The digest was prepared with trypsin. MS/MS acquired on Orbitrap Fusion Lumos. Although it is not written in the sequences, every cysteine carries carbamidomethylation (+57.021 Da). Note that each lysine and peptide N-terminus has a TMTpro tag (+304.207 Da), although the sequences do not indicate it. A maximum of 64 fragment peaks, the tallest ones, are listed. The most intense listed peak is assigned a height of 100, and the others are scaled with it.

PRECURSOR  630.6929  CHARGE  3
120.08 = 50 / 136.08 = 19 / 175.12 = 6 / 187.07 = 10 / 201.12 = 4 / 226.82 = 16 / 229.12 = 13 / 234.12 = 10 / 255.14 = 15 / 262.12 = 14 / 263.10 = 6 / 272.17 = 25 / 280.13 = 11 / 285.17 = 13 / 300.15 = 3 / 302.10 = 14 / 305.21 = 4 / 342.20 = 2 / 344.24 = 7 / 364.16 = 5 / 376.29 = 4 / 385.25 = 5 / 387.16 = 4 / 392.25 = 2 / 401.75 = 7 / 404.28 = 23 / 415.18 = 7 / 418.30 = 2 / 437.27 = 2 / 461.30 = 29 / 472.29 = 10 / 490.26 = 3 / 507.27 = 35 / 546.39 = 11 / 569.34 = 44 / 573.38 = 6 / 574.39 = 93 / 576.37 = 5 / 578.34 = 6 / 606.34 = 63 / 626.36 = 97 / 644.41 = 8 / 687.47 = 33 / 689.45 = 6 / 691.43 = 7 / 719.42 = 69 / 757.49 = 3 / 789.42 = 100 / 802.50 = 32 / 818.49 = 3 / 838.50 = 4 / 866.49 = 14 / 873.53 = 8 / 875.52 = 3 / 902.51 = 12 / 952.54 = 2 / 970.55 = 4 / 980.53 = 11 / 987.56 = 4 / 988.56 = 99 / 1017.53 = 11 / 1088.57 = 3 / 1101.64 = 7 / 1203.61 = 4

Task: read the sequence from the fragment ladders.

At charge 3+, a precursor m/z of 630.6929 gives a neutral mass of 1889.057 Da.

y ladder (C-terminus first), start = water + proton (19.018):
y1 175.12: +156.10 = R
y2 272.17: +97.05 = P
y3 385.25: +113.08 = L/I
y4 472.29: +87.04 = S
y5 569.34: +97.05 = P
y6 626.36: +57.02 = G
y7 789.42: +163.06 = Y
y8 902.51: +113.09 = L/I
y9 1017.53: +115.02 = D
y10 1088.57: +71.04 = A
y11 1203.61: +115.04 = D
Delta (MH+ - last y): 686.45 = residues left unassigned

b series, N-terminal end first, starting from the mass of a proton (1.007):
b1 404.28: +403.27 = V with the terminal +304.21
b2 461.30: +57.02 = G
b3 574.39: +113.09 = L/I
b4 687.47: +113.08 = L/I
b5 802.50: +115.03 = D
b6 873.53: +71.03 = A
b7 988.56: +115.03 = D
b8 1101.64: +113.08 = L/I

The matched peptide reads VGLLDADIYGPSIPR and has a calculated mass of 1889.058 Da. The steps do not tell L from I, so the letters chosen there are not shown by the ladders.

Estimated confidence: firm, 99%
Labelled peaks: imm(Y) (136.08), y1 (175.12), DA internal (187.07), SI internal (201.12), LD internal (229.12), y2-NH3 (255.14), y2 (272.17), y5++ (285.17), LDA internal (300.15), DAD internal (302.10), whole tag (305.21), LLD internal (342.20), a1 (376.29), y3 (385.25), b1 (404.28), LDAD internal (415.18), b2 (461.30), y4 (472.29), a3 (546.39), y5 (569.34), b3 (574.39), y6 (626.36), b4 (687.47), y7 (789.42), b5 (802.50), b6 (873.53), y8 (902.51), b7-H2O (970.55), b7 (988.56), y9 (1017.53), y10 (1088.57), b8 (1101.64), y11 (1203.61)
Likely co-fragmented peptide: LTGLEGEQLGIVSLR (3+), giving b3 (576.37), y6 (644.41), b4 (689.45), y7 (757.49), b5 (818.49), b6 (875.52)